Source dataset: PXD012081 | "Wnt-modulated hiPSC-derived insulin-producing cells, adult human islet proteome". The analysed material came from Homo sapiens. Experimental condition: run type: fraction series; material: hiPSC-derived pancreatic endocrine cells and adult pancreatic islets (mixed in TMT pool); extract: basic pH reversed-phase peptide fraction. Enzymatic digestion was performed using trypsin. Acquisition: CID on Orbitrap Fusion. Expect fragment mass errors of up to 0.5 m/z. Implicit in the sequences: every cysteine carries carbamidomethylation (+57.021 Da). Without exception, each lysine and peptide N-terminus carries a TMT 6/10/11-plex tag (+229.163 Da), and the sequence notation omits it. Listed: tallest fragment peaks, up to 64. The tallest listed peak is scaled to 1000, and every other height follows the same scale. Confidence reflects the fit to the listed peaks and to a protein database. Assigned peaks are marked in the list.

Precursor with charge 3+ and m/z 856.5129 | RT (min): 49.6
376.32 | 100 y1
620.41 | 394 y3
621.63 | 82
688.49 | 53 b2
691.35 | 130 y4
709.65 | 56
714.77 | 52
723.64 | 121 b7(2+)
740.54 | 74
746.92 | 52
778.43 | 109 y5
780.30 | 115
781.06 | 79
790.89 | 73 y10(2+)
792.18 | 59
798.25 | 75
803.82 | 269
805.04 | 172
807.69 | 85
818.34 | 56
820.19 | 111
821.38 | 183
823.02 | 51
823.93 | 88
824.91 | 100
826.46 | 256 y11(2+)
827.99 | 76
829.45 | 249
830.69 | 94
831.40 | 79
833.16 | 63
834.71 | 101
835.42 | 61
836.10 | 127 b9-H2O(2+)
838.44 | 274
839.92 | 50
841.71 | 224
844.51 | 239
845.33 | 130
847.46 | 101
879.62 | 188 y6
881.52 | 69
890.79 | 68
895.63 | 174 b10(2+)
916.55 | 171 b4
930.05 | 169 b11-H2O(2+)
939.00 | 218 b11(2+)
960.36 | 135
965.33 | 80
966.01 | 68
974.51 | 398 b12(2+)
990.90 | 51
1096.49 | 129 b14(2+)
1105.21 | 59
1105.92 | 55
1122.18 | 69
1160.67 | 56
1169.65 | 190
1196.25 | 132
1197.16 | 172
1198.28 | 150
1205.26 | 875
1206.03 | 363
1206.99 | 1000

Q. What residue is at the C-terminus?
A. K, lysine.

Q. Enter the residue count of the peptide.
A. Peptide length = 15 residues.

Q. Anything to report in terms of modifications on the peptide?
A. None to report.

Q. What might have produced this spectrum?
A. TKVEATKNETSAPFK
Match confidence: almost certain, 99%

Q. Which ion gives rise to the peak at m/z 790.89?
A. The ion observed at m/z 790.89 is y10(2+). It represents the last 10 residues (TKNETSAPFK), charge 2+.

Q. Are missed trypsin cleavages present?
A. 2 skipped, after K2 and K7.

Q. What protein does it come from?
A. Bifunctional glutamate/proline--tRNA ligase (EPRS1, P07814), residues 719 to 733.